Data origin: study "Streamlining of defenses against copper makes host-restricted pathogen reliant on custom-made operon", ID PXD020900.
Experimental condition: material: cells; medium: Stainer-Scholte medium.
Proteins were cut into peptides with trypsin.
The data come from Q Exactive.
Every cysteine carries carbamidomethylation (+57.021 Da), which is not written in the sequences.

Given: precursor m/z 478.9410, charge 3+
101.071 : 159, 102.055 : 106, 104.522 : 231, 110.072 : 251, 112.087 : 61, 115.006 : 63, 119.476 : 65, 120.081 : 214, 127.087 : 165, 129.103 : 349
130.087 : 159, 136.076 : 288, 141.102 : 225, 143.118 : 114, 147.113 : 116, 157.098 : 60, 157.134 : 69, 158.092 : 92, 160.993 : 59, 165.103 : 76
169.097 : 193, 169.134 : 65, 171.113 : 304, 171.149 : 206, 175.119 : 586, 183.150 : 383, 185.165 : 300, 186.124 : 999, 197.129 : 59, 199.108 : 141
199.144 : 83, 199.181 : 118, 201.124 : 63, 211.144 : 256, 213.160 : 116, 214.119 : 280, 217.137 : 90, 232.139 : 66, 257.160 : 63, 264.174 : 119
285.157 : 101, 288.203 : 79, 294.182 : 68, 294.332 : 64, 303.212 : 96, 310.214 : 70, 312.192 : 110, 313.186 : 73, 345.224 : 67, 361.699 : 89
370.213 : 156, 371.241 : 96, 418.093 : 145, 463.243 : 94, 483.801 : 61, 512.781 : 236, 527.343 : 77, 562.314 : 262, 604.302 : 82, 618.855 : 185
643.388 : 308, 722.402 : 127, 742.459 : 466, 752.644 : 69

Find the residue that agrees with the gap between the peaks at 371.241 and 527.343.
gap=156.102; residue=arginine (R); residue mass=156.101

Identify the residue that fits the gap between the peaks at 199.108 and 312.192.
The gap is 113.084, which matches leucine or isoleucine (L/I), residue mass 113.084.

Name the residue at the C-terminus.
R, arginine.

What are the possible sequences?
{"TPLVVGEPDRPVR": 0.99}

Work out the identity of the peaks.
186.124: y3²⁺; 175.119: y1; 171.113: a2; 562.314: y10²⁺; 512.781: y9²⁺; 618.855: y11²⁺; 370.213: y6²⁺; 199.108: b2; 722.402: y6-NH3; 264.174: y4²⁺; 312.192: b3; 102.055: Imm-E; 371.241: y3; 463.243: y8²⁺; 158.092: y1-NH3; 361.699: y6-NH3²⁺; 527.343: y4; 310.214: PLV internal; 294.182: b3-H2O; 257.160: y2-NH3; 112.087: Imm-R-NH3

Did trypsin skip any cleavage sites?
Zero.

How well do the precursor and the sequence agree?
The calculated m/z comes out at 478.9403, for an error of +1.5 ppm.